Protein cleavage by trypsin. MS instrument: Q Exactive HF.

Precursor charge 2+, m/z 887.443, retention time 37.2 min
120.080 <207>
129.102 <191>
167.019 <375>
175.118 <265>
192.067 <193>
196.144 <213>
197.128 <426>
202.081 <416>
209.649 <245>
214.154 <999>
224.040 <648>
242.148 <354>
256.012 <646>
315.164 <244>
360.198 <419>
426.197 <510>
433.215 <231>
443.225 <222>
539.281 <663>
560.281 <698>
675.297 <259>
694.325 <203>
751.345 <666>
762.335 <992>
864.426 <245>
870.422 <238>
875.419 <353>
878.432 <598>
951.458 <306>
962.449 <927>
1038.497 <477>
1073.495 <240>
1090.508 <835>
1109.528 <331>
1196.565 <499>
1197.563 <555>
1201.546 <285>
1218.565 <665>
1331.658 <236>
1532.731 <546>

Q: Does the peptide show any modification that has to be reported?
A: No, none.

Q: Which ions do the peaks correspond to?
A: 360.198 -> y3; 560.281 -> y5; 675.297 -> y6; 762.335 -> y7; 875.419 -> y8; 962.449 -> y9; 1090.508 -> y10; 1218.565 -> y11; 1331.658 -> y12; 1532.731 -> y14; 242.148 -> b2; 443.225 -> b4; 1073.495 -> y10-NH3; 1201.546 -> y11-NH3; 426.197 -> b4-NH3; 539.281 -> b5-NH3; 1197.563 -> b11-NH3; 214.154 -> a2; 878.432 -> p-H2O++; 202.081 -> SN internal; 315.164 -> ISN internal

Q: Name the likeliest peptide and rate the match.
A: QISNLQQSISDAEQRG
Probability: 0.99

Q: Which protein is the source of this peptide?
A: Keratin, type II cytoskeletal 1 (KRT1, P04264, Homo sapiens), residues 418 to 433.

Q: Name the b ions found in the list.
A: b2 and b4.